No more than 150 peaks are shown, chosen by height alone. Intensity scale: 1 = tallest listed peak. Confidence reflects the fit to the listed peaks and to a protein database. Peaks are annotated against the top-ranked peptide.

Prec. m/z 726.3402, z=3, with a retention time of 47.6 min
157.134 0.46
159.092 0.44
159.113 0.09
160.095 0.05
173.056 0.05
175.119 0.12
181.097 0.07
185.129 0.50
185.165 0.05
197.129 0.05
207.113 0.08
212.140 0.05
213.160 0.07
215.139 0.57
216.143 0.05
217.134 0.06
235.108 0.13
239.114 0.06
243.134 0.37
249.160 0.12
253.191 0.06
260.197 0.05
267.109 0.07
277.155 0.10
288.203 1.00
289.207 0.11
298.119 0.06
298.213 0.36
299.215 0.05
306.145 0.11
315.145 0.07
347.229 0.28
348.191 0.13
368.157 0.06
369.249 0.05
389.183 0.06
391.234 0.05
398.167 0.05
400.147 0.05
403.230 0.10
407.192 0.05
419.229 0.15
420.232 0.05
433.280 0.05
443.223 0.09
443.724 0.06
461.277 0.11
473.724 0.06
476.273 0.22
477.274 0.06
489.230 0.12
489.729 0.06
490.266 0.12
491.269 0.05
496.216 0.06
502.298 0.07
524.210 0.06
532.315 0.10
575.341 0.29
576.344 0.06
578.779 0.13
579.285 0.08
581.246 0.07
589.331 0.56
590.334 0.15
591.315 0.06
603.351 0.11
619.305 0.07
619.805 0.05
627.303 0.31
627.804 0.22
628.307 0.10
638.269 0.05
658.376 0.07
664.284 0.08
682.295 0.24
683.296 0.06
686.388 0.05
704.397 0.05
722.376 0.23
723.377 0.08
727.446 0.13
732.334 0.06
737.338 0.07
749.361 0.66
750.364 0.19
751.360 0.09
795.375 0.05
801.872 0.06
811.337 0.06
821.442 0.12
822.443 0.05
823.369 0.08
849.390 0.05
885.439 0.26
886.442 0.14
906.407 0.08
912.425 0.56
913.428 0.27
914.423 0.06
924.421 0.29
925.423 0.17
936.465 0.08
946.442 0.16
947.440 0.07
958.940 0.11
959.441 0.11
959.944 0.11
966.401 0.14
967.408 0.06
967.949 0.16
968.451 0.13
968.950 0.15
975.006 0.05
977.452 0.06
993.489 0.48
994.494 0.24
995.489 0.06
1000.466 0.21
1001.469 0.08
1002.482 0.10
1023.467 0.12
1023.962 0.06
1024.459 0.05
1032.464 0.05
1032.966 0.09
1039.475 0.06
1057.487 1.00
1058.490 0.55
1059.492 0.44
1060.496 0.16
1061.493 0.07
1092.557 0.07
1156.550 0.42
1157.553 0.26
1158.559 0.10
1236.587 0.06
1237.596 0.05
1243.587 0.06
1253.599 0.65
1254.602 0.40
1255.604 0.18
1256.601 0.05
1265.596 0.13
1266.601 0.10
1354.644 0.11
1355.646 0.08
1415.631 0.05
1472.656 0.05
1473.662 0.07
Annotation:
175.119	y1 +R
288.203	y2 +L
403.230	y3 +D
502.298	y4 +V
589.331	y5 +S
749.361	y6 +C[Carbamidomethyl]
912.425	y7 +Y
1156.550	y9 +PF
578.779	y9²⁺
1253.599	y10 +P
627.303	y10²⁺
1354.644	y11 +T
967.949	y15²⁺
1032.464	y16²⁺ +E
243.134	b2 +LE
823.369	b6
924.421	b7 +T
1265.596	b10 +PPF
732.334	y6-NH3
801.872	y13-H2O²⁺
958.940	y15-H2O²⁺
1023.467	y16-H2O²⁺
906.407	b7-H2O
215.139	a2
795.375	a6
1237.596	a10
239.114	internal HT
267.109	internal EH
315.145	internal WQ
368.157	internal EHT
496.216	internal QEHT
581.246	internal WQEH
159.092	immonium W
160.095	immonium W 13C
216.143	a2 13C
289.207	y2 13C
579.285	y9²⁺ 13C
590.334	y5 13C
627.804	y10²⁺ 13C
628.307	y10²⁺ 13C2
750.364	y6 13C
913.428	y7 13C
914.423	y7 13C2
925.423	b7 13C
959.441	y15-H2O²⁺ 13C
959.944	y15-H2O²⁺ 13C2
968.451	y15²⁺ 13C
968.950	y15²⁺ 13C2
1023.962	y16-H2O²⁺ 13C
1024.459	y16-H2O²⁺ 13C2
1032.966	y16²⁺ 13C
1157.553	y9 13C
1158.559	y9 13C2
1254.602	y10 13C
1255.604	y10 13C2
1256.601	y10 13C3
1266.601	b10 13C
1355.646	y11 13C
Leading candidate: LEWQEHTPPFYC[Carbamidomethyl]SVDLR
ID confidence: 0.99
Precursor error: -2.8 ppm
Backbone bonds with an ion: 12 of 16
Protein's organism: Cupriavidus necator
Precursor neutral mass: 2175.999 Da
Residues whose order the peaks leave open: W3-H6, P9-F10

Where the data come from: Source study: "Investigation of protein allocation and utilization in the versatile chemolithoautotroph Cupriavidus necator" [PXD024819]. This one is from Cupriavidus necator H16. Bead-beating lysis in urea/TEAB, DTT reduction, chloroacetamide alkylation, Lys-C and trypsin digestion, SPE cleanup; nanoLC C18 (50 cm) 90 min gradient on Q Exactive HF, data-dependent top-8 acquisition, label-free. Sample details: strain: H16 (DSM 428); genome: GCA_000009285.2; material: whole cells; setting: chemostat steady state; medium: minimal medium, ammonium limitation (fructose carbon source); dilution rate: 0.20 per hour. enzyme=trypsin. MS/MS on Q Exactive HF, fragmentation by HCD.